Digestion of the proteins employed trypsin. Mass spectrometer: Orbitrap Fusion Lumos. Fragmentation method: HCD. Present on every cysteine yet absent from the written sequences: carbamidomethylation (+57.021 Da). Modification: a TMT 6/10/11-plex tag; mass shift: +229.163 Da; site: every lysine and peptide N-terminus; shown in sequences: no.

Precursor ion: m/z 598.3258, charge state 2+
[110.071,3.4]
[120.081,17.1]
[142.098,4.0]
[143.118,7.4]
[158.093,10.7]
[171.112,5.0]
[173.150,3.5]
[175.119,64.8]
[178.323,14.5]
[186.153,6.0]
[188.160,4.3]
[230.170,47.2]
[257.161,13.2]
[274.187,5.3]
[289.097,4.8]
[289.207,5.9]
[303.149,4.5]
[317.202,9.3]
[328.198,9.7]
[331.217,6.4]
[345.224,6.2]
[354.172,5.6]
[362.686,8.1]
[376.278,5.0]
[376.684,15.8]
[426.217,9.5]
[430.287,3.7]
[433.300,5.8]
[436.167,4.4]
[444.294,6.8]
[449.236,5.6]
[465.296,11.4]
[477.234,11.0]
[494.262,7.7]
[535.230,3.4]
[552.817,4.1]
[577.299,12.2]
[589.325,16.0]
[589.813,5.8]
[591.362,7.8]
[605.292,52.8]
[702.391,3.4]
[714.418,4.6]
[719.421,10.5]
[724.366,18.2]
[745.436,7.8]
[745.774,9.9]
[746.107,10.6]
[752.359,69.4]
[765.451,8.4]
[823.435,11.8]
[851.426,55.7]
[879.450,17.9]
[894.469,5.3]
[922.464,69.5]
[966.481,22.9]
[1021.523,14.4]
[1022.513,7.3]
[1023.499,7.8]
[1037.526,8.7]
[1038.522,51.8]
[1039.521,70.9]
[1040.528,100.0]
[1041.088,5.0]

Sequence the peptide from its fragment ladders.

The uncharged mass of the precursor at m/z 598.3258 (2+) is 1194.637 Da.

y series from the C-terminal end, starting value H2O + H+ (19.018):
y1 175.119: +156.101 = R
y2 274.187: +99.068 = V
y3 345.224: +71.037 = A
y4 444.294: +99.070 = V
y5 591.362: +147.068 = F
y6 719.421: +128.059 = Q
y7 879.450: +160.029 = C(+57.02)
How far from the last y ion to MH+? 316.19 = S with the terminal +229.16

Here is the b series, read from the N-terminus and starting from a proton (1.007):
b1 317.202: +316.195 = S with the terminal +229.16
b2 477.234: +160.032 = C(+57.02)
b3 605.292: +128.058 = Q
b4 752.359: +147.067 = F
b5 851.426: +99.067 = V
b6 922.464: +71.038 = A
Taking water and the last b ion from MH+ leaves 255.17 = perhaps R + V (order unknown)

SCQFVAVR matches; calculated mass 1194.638 Da.

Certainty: firm, 99%
Ions assigned: 120.081 = F immonium, 143.118 = internal VA-CO, 158.093 = y_1-NH3+, 171.112 = internal VA, 175.119 = y_1+, 230.170 = whole tag, 257.161 = y_2-NH3+, 274.187 = y_2+, 289.097 = internal CQ, 289.207 = a_1+, 317.202 = b_1+, 328.198 = y_3-NH3+, 345.224 = y_3+, 436.167 = internal CQF, 444.294 = y_4+, 449.236 = a_2+, 477.234 = b_2+, 535.230 = internal CQFV, 577.299 = a_3+, 589.325 = prec-H2O++, 589.813 = prec-NH3++, 591.362 = y_5+, 605.292 = b_3+, 702.391 = y_6-NH3+, 719.421 = y_6+, 724.366 = a_4+, 752.359 = b_4+, 823.435 = a_5+, 851.426 = b_5+, 879.450 = y_7+, 894.469 = a_6+, 922.464 = b_6+